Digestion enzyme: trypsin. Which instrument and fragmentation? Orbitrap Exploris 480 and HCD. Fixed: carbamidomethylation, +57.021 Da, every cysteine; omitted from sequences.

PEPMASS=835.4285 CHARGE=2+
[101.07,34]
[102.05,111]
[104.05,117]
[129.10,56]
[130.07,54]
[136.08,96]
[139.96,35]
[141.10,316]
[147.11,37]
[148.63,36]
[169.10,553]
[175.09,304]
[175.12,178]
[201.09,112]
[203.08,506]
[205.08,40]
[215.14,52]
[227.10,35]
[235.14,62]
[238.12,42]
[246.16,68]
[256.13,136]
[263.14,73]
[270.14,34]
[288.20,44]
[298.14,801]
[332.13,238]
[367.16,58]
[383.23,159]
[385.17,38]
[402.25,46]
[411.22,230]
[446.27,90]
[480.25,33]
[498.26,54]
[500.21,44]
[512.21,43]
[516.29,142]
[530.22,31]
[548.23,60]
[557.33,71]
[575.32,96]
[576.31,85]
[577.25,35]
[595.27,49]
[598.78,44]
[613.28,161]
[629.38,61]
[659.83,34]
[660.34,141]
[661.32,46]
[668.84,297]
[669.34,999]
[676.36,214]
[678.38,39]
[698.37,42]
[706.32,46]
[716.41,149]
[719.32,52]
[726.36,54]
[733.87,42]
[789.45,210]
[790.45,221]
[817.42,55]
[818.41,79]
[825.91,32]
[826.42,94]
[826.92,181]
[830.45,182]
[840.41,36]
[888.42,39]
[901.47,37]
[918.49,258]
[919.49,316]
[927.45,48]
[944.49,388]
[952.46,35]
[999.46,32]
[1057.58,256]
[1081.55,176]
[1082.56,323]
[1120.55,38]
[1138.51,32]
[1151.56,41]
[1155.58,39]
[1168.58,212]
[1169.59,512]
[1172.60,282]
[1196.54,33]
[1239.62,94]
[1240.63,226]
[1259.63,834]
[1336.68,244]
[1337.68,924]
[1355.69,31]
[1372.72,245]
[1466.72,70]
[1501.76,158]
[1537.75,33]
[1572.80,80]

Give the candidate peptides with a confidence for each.
PAEISDLNNSINNLR (confident)

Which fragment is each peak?
1259.63 is y11; 298.14 is b3; 169.10 is b2; 944.49 is y8; 141.10 is a2; 1172.60 is y10; 1057.58 is y9; 1372.72 is y12; 411.22 is b4; 830.45 is y7; 826.92 is precursor-NH3(2+); 175.12 is y1; 613.28 is b6; 383.23 is a4; 1501.76 is y13; 716.41 is y6; 516.29 is y4; 102.05 is immonium E; 826.42 is precursor-H2O(2+); 1572.80 is y14; 629.38 is y5; 726.36 is b7; 498.26 is b5; 595.27 is b6-H2O; 402.25 is y3; 288.20 is y2; 698.37 is a7; 1155.58 is y10-NH3; 840.41 is b8; 270.14 is a3; 480.25 is b5-H2O; 1355.69 is y12-NH3

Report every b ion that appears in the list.
b2, b3, b4, b5, b6, b7 and b8.